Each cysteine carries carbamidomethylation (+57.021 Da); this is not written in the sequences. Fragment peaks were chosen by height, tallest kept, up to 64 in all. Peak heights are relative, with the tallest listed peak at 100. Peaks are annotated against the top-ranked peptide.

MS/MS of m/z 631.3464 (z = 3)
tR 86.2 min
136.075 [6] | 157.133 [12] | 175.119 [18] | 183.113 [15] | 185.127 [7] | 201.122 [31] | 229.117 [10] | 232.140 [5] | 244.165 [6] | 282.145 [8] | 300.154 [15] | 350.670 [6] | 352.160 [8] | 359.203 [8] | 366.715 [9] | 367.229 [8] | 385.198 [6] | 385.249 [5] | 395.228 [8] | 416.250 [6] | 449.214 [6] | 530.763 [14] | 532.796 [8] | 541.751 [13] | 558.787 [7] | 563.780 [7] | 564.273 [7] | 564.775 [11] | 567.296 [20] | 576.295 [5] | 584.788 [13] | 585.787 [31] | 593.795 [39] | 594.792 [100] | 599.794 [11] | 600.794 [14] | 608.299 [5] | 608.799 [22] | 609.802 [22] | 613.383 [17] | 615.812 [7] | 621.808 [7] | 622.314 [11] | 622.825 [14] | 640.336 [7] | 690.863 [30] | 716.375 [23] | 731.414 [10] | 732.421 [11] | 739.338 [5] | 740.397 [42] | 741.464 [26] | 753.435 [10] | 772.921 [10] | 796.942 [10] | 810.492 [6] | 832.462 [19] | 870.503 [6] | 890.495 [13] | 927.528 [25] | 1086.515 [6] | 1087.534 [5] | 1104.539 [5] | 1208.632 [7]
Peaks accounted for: 175.119 y1; 741.464 y7; 870.503 y8; 927.528 y9; 532.796 y10²⁺; 1208.632 y12; 640.336 y13²⁺; 690.863 y14²⁺; 740.397 y15²⁺; 796.942 y16²⁺; 832.462 y17²⁺; 229.117 b2; 300.154 b3; 576.295 b12²⁺; 282.145 b3-H2O; 395.228 b4-H2O; 615.812 b13-H2O²⁺; 201.122 a2
Peptide: EVAIVTAGSHGEPLAALTR, almost certain
Calculated monoisotopic mass: 1891.0163 Da
Error: +0.6 ppm
Intensity explained: 32%
Bond coverage: 11 of 18
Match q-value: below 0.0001
Species: Bacillus atrophaeus
Precursor neutral mass: 1891.017 Da
Residues whose order the peaks leave open: E1-V2, G8-S9, P13-T18

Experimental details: Biological source: Bacillus atrophaeus ATCC 9372. The sample: strain: ATCC 9372; material: spores; extract: SDS-PAGE single band, trypsin digest. The digesting enzyme was trypsin. The mass spectrometer was Q Exactive HF.